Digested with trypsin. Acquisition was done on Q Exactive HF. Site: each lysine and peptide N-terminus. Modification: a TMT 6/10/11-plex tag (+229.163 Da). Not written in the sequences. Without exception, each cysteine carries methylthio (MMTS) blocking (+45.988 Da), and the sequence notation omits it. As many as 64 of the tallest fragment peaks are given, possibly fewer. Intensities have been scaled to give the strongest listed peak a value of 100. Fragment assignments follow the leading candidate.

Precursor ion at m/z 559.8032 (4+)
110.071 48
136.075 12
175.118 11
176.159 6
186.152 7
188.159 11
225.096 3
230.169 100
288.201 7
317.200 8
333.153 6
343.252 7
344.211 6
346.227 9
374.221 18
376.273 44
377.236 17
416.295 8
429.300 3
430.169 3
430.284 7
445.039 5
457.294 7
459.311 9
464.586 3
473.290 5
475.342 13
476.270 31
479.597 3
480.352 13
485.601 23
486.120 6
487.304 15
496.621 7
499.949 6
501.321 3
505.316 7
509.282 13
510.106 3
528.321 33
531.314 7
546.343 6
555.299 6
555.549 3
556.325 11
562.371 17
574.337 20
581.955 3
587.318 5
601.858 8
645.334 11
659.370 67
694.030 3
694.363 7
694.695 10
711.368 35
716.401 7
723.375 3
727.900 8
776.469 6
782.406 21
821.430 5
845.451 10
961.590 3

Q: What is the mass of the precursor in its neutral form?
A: Taking the proton mass 1.00728 off the m/z and then multiplying by 4 gives 2235.184 Da.

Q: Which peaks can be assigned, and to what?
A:
376.273 y1
475.342 y2
562.371 y3
711.368 y4
782.406 y5
464.586 y8+++
374.221 b2
487.304 b3
574.337 b4
845.451 b7
601.858 b8++
659.370 b9++
727.900 b10++
485.601 b10+++
509.282 b11+++
556.325 b4-H2O
346.227 a2
459.311 a3
546.343 a4
555.299 precursor-H2O++++
555.549 precursor-NH3++++
473.290 DK internal
645.334 GDKD internal
110.071 imm H
230.169 whole tag

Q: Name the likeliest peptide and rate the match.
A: GSLSVGDKDHACSVK
Posterior probability: 0.99